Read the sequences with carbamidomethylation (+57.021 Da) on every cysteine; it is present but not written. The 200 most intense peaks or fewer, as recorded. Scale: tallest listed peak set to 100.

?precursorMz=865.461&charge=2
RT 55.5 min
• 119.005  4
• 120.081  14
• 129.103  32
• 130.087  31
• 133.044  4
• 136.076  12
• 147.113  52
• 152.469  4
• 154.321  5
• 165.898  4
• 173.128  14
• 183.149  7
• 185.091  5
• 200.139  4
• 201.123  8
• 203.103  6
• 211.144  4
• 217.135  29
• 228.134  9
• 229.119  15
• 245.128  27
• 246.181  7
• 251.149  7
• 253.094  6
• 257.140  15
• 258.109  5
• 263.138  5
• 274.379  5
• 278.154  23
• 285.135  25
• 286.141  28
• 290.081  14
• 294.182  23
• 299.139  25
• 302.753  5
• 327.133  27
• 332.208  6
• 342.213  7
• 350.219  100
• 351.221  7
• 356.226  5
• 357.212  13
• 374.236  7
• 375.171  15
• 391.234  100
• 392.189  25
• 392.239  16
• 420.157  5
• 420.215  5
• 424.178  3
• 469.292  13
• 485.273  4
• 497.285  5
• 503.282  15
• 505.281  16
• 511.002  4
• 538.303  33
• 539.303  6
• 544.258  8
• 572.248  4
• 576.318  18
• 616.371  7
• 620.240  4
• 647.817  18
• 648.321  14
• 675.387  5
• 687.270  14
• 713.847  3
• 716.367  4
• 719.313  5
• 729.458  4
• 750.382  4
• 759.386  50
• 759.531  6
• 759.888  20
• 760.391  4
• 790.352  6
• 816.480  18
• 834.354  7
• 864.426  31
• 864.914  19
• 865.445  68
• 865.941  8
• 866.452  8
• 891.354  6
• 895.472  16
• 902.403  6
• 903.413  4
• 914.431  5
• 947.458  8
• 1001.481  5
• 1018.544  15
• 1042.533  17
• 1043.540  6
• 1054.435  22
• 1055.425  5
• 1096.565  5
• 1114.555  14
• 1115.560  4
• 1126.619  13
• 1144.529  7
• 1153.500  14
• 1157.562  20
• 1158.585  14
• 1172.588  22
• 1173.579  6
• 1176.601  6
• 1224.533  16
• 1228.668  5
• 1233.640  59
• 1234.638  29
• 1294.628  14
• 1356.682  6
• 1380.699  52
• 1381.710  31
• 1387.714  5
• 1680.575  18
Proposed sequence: VLHFGSASDSLIEQVK
Match confidence: very strong, 99%
Bonds covered: 12 of 15
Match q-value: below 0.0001
Interpreted peaks:
350.219: b3
1233.640: y12
1380.699: y13
147.113: y1
759.386: y14^2+
129.103: y1-18
1381.710: y13 13C
130.087: y1-17
1234.638: y12 13C
759.888: y14^2+ 13C
816.480: y7
1018.544: y9
503.282: y4
120.081: imm(F)
1114.555: b11
1158.585: y11-18
469.292: a4
357.212: y3-17
351.221: b3 13C
374.236: y3
616.371: y5
246.181: y2
1176.601: y11
1356.682: b13
332.208: b3-18
497.285: b4
914.431: b9
1001.481: b10
1096.565: b11-18
760.391: y14^2+ 13C2
1115.560: b11 13C
750.382: y14-18^2+
485.273: y4-18
729.458: y6
Probably co-isolated: TTTMHDFGYVALNMK, 2+, precursor 864.91. Ions: b2 203.103, y2 278.154, y4 505.281, b5 572.248, y5 576.318, y6 675.387, y8 895.472, b9 1054.435, b10 1153.500, y10 1157.562, b11 1224.533, y11 1294.628

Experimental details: The sample under study is from Drosophila melanogaster. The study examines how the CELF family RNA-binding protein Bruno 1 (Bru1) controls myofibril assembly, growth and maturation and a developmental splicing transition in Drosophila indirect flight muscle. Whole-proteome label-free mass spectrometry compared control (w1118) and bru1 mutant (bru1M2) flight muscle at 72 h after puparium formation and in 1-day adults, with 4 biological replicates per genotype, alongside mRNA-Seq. Peptides were produced with trypsin as the protease. The peptide ions were fragmented by HCD; the mass spectrometer was Q Exactive HF.